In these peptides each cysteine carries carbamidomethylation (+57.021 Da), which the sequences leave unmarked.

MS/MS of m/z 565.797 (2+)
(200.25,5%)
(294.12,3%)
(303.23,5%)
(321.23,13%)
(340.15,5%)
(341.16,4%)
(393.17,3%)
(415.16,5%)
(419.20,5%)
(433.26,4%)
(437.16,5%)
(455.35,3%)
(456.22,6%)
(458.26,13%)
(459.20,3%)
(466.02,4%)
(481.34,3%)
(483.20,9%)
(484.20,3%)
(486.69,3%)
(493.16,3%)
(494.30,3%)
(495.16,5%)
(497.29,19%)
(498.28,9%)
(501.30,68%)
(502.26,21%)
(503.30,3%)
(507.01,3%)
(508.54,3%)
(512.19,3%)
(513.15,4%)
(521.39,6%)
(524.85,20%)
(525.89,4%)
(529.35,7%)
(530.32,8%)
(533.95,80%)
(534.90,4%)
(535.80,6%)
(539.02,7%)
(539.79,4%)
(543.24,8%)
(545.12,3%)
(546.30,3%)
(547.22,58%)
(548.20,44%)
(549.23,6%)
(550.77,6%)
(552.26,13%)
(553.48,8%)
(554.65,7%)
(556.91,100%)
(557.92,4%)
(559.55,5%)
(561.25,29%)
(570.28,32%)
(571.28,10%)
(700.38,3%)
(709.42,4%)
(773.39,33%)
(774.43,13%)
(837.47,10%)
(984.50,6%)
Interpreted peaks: prec-H2O^2 (556.91), y7 (773.39), b6 (570.28), y5 (561.25), y7 iso1 (774.43), b6-H2O (552.26), b6 iso1 (571.28), b9 (837.47), y5-H2O (543.24), b10 (984.50), b5-H2O (437.16), b4-H2O (340.15), y2 (294.12), y3 (393.17), b5 (455.35)
Peptide: GTAKPDPAVM(ox)K [near certain]
Modifications: oxidation on M10 | Backbone bonds with an ion: 6 of 10 | Species: Escherichia coli | Neutral mass: 1129.579 Da

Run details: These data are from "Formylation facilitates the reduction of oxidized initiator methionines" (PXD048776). Sample source (organism): Escherichia coli. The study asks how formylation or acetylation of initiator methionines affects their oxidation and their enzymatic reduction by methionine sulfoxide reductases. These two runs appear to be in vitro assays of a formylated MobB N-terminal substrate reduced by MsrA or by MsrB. Experimental condition: method: C18 nanoLC, Orbitrap Fusion Lumos, positive mode, DDA CID. Protein digestion was performed with trypsin. Which fragmentation method? CID. Fragment tolerance: 0.5 m/z.